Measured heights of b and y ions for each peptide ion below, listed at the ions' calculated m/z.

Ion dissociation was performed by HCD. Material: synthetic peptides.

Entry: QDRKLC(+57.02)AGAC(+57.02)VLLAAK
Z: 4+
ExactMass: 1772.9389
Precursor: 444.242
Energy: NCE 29
peakList:
  147.113: 280  # y1
  201.639: 20  # y4^2
  218.150: 430  # y2
  258.181: 70  # y5^2
  289.187: 509  # y3
  402.271: 999  # y4
  436.724: 30  # b7^2
  465.235: 80  # b8^2
  500.753: 380  # b9^2
  515.355: 589  # y5
  528.289: 30  # b4
  580.769: 649  # b10^2
  614.424: 90  # y6
  630.303: 300  # b11^2
  641.373: 30  # b5
  801.404: 30  # b6
  872.441: 30  # b7
  1000.499: 40  # b9

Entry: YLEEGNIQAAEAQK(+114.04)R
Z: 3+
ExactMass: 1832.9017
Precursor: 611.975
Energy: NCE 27
peakList:
  175.119: 120  # y1
  277.155: 500  # b2
  308.680: 20  # y4^2
  406.197: 120  # b3
  408.720: 100  # y6^2
  417.257: 130  # y2
  444.238: 80  # y7^2
  508.268: 50  # y8^2
  535.240: 140  # b4
  545.315: 260  # y3
  564.810: 80  # y9^2
  616.353: 579  # y4
  621.831: 60  # y10^2
  650.342: 200  # y11^2
  706.304: 300  # b6
  714.863: 190  # y12^2
  745.395: 709  # y5
  779.384: 719  # y13^2
  816.432: 779  # y6
  819.388: 150  # b7
  835.926: 180  # y14^2
  887.469: 999  # y7
  947.447: 70  # b8
  1015.528: 519  # y8
  1018.484: 60  # b9
  1128.612: 80  # y9

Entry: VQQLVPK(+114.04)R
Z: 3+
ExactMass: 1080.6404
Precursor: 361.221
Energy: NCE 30
peakList:
  175.119: 150  # y1
  228.134: 230  # b2
  257.658: 170  # y3^2
  356.193: 470  # b3
  417.257: 50  # y2
  454.272: 20  # b7^2
  469.277: 120  # b4
  514.310: 999  # y3
  613.378: 50  # y4
  726.462: 20  # y5

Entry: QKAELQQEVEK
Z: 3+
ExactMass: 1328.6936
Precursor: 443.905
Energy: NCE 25
peakList:
  147.113: 210  # y1
  276.155: 200  # y2
  285.666: 110  # b5^2
  316.666: 80  # y5^2
  328.198: 20  # b3
  349.695: 170  # b6^2
  375.224: 280  # y3
  380.695: 100  # y6^2
  413.725: 30  # b7^2
  437.237: 70  # y7^2
  457.241: 140  # b4
  478.246: 50  # b8^2
  504.266: 490  # y4
  570.325: 230  # b5
  592.301: 30  # b10^2
  601.325: 100  # y10^2
  632.325: 999  # y5
  698.383: 70  # b6
  760.384: 220  # y6
  873.468: 60  # y7
  1002.510: 10  # y8
  1073.547: 30  # y9

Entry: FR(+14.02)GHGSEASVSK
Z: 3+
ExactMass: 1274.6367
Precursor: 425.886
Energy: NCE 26
peakList:
  147.113: 450  # y1
  234.145: 539  # y2
  256.640: 739  # b4^2
  285.151: 609  # b5^2
  328.667: 500  # b6^2
  333.213: 90  # y3
  354.182: 40  # y7^2
  375.214: 20  # b3
  393.188: 669  # b7^2
  428.707: 699  # b8^2
  451.222: 30  # y9^2
  472.223: 999  # b9^2
  491.282: 509  # y5
  512.273: 390  # b4
  521.757: 130  # b10^2
  565.273: 310  # b11^2
  569.294: 80  # b5
  620.325: 410  # y6
  656.326: 40  # b6
  707.357: 250  # y7
  764.378: 410  # y8
  785.369: 100  # b7
  856.406: 90  # b8
  943.438: 150  # b9

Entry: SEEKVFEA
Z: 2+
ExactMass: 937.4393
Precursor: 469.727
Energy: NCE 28
peakList:
  217.082: 929  # b2
  346.124: 120  # b3
  474.219: 110  # b4
  573.288: 380  # b5
  593.329: 170  # y5
  720.356: 400  # b6
  722.372: 999  # y6
  849.399: 240  # b7
  851.415: 140  # y7

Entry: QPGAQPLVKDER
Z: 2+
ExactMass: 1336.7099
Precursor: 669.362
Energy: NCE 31
peakList:
  175.119: 155  # y1
  226.119: 28  # b2
  304.162: 999  # y2
  354.177: 211  # b4
  419.188: 84  # y3
  428.748: 113  # y7^2
  482.236: 28  # b5
  547.283: 155  # y4
  556.807: 56  # y10^2
  605.333: 84  # y11^2
  646.352: 127  # y5
  759.436: 42  # y6
  856.489: 985  # y7
  984.547: 70  # y8
  1034.563: 14  # b10
  1055.584: 42  # y9
  1112.606: 155  # y10

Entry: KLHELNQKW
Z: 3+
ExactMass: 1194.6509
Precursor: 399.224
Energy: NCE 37
peakList:
  190.126: 87  # b3^2
  205.097: 739  # y1
  242.186: 174  # b2
  254.648: 87  # b4^2
  311.190: 43  # b5^2
  333.192: 999  # y2
  368.211: 130  # b6^2
  379.245: 739  # b3
  461.251: 87  # y3
  477.743: 87  # y7^2
  508.288: 434  # b4
  575.294: 217  # y4
  621.372: 217  # b5
  688.378: 87  # y5
  735.415: 130  # b6
  817.420: 43  # y6
  863.473: 43  # b7

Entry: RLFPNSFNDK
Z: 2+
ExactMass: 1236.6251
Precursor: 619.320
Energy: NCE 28
peakList:
  147.113: 549  # y1
  262.140: 659  # y2
  270.192: 150  # b2
  314.682: 20  # b5^2
  376.183: 440  # y3
  417.261: 989  # b3
  488.754: 20  # b8^2
  514.314: 30  # b4
  523.251: 160  # y4
  546.267: 80  # b9^2
  628.357: 430  # b5
  715.389: 529  # b6
  724.326: 30  # y6
  821.379: 410  # y7
  862.457: 679  # b7
  968.447: 100  # y8
  976.500: 609  # b8
  1081.531: 80  # y9
  1091.527: 999  # b9

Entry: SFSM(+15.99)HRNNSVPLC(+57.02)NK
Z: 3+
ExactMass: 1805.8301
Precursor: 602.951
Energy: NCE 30
peakList:
  147.113: 98  # y1
  235.108: 141  # b2
  261.156: 127  # y2
  316.165: 183  # y5^2
  322.140: 28  # b3
  381.671: 14  # b6^2
  421.186: 127  # y3
  495.714: 141  # b8^2
  534.270: 70  # y4
  539.230: 295  # b9^2
  588.764: 295  # b10^2
  601.309: 113  # y10^2
  631.323: 999  # y5
  637.291: 56  # b11^2
  669.838: 141  # y11^2
  693.833: 70  # b12^2
  730.392: 70  # y6
  743.356: 70  # y12^2
  773.848: 42  # b13^2
  786.872: 380  # y13^2
  817.424: 42  # y7
  1176.521: 113  # b10

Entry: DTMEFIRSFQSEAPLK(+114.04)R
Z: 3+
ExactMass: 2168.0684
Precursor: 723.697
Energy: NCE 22
peakList:
  175.119: 50  # y1
  217.082: 220  # b2
  314.200: 270  # y4^2
  348.122: 70  # b3
  349.719: 100  # y5^2
  414.240: 30  # y6^2
  417.257: 20  # y2
  447.213: 20  # b7^2
  457.756: 100  # y7^2
  477.165: 190  # b4
  521.786: 50  # y8^2
  530.341: 30  # y3
  564.263: 40  # b9^2
  595.320: 20  # y9^2
  624.233: 120  # b5
  627.394: 999  # y4
  628.292: 190  # b10^2
  638.836: 30  # y10^2
  671.808: 120  # b11^2
  698.431: 410  # y5
  716.886: 310  # y11^2
  736.330: 140  # b12^2
  737.317: 120  # b6
  771.848: 190  # b13^2
  773.428: 340  # y12^2
  827.473: 120  # y6
  846.963: 629  # y13^2
  893.419: 80  # b7
  911.484: 549  # y14^2
  914.505: 350  # y7
  977.004: 340  # y15^2
  980.451: 60  # b8
  997.986: 20  # b16^2
  1042.564: 80  # y8
  1127.519: 110  # b9
  1255.578: 90  # b10
  1342.610: 20  # b11
  1471.652: 40  # b12
  1542.689: 70  # b13